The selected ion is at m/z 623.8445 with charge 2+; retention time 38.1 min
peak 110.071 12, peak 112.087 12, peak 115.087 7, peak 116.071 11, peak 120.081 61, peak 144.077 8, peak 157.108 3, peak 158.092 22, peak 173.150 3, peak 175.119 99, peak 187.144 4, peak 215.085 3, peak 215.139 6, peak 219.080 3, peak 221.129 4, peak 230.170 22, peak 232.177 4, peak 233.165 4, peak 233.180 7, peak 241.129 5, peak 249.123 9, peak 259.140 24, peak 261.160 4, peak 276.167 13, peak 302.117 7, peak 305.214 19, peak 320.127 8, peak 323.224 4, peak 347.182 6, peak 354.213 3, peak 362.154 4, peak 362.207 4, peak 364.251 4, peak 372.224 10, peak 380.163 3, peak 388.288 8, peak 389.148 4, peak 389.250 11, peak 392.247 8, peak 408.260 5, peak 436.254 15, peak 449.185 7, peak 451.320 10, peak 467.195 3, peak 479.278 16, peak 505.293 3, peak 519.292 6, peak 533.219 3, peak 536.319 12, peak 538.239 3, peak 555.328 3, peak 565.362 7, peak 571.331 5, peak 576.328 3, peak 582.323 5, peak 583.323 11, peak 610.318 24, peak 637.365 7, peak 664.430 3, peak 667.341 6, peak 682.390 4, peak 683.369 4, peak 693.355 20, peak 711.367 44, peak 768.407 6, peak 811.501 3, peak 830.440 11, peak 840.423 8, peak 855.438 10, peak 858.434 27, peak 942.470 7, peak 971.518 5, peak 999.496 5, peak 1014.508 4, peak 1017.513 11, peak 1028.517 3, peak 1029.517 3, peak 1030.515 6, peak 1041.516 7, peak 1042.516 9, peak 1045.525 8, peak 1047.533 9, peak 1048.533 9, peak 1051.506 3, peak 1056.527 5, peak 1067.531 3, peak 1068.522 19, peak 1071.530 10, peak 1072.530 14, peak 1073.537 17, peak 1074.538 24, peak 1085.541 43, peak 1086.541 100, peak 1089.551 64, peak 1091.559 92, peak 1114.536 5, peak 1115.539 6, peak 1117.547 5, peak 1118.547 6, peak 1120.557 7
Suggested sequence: (tmtpro)-SSMTFLTR
Chance of being right: 99%
Chemical formula: C48[13C]7H92N12[15N]2O16S | Theoretical neutral mass: 1245.6712 Da | Precursor error: +2.6 ppm | Cleavages seen: 7 of 7 | Source protein: RNA-splicing ligase RtcB homolog (RTCB, Q9Y3I0) | Protein positions: 322-329 | Protein's organism: Homo sapiens
Labelled peaks:
imm R-NH3	112.087
imm F	120.081
y1-H2O	157.108
y1-NH3	158.092
y1	175.119
y2-NH3	259.140
y2	276.167
internal SMT-H2O	302.117
cleaved tag	305.214
internal SMT	320.127
internal MTF-H2O	362.154
internal TFL	362.207
a1	364.251
y3-NH3	372.224
internal MTF	380.163
y3	389.250
b1	392.247
internal SMTF	467.195
b2	479.278
y4-NH3	519.292
y4	536.319
a3	582.323
b3	610.318
y5	637.365
a4	683.369
b4-H2O	693.355
b4	711.367
y6	768.407
a5	830.440
b5-H2O	840.423
y7	855.438
b5	858.434
b6	971.518

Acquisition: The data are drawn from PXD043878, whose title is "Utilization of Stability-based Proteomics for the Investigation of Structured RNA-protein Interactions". Material from Homo sapiens was analysed. Sample conditions: strain: LNCaP; material: nuclear lysate. Proteins were digested with trypsin. Fragmentation: HCD; instrument: Orbitrap Exploris 480.